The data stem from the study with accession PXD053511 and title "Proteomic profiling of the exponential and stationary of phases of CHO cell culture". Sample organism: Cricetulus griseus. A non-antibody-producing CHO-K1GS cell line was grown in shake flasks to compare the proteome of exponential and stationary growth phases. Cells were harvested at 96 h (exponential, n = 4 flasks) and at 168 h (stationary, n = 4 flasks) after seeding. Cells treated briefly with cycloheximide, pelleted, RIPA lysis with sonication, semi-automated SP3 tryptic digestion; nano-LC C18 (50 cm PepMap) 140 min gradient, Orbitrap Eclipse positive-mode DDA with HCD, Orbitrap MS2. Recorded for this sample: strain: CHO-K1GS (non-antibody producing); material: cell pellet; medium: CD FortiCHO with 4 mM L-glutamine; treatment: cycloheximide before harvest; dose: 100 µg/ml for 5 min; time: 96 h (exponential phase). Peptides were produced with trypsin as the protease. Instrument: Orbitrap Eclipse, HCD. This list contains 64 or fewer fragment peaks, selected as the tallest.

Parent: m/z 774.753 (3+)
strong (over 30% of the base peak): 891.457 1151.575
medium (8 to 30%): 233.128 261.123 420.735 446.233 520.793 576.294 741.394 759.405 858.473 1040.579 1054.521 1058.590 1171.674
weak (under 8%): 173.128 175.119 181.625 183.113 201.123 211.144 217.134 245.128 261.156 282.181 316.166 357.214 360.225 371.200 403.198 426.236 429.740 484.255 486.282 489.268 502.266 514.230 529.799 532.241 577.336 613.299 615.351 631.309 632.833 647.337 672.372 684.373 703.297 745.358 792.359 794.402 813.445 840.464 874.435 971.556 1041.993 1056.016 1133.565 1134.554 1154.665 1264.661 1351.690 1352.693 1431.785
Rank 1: KVEPFASVISLPYPFASEVNK, probability 0.99
Mods: none
Chemical formula: C110H168N24O31
Monoisotopic mass: 2321.2307 Da
Bond coverage: 15 of 20
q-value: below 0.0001
Neutral mass: 2321.237 Da
Order not shown by the fragments: K1-E3, P4-A6, N20-K21
Matched peaks: {"y(2)": 261.156, "y(3)": 360.225, "y(4)": 489.268, "y(5)": 576.294, "y(6)": 647.337, "y(7)": 794.402, "y(8)": 891.457, "y(8) 2+": 446.233, "y(9)": 1054.521, "y(10)": 1151.575, "y(11)": 1264.661, "y(11) 2+": 632.833, "y(12)": 1351.690, "b(3)": 357.214, "b(6)": 672.372, "b(7)": 759.405, "b(8)": 858.473, "b(8) 2+": 429.740, "b(9)": 971.556, "b(9) 2+": 486.282, "b(10)": 1058.590, "b(10) 2+": 529.799, "b(11)": 1171.674, "b(13)": 1431.785, "y(8)-NH3": 874.435, "y(10)-H2O": 1133.565, "y(10)-NH3": 1134.554, "b(2)-NH3": 211.144, "b(7)-H2O": 741.394, "b(7)-H2O 2+": 371.200, "b(8)-H2O": 840.464, "b(8)-H2O 2+": 420.735, "b(10)-H2O": 1040.579, "b(10)-H2O 2+": 520.793, "b(11)-H2O 2+": 577.336, "internal IS-CO": 173.128, "internal IS-H2O": 183.113, "internal IS": 201.123, "internal PF-CO": 217.134, "internal PY-CO": 233.128, "internal PF": 245.128, "internal PY": 261.123, "internal PFA": 316.166, "internal PFAS": 403.198, "internal PFASV": 502.266, "internal PFASE": 532.241, "internal PFASVI": 615.351, "internal PFASEV": 631.309, "y(12) 13C": 1352.693}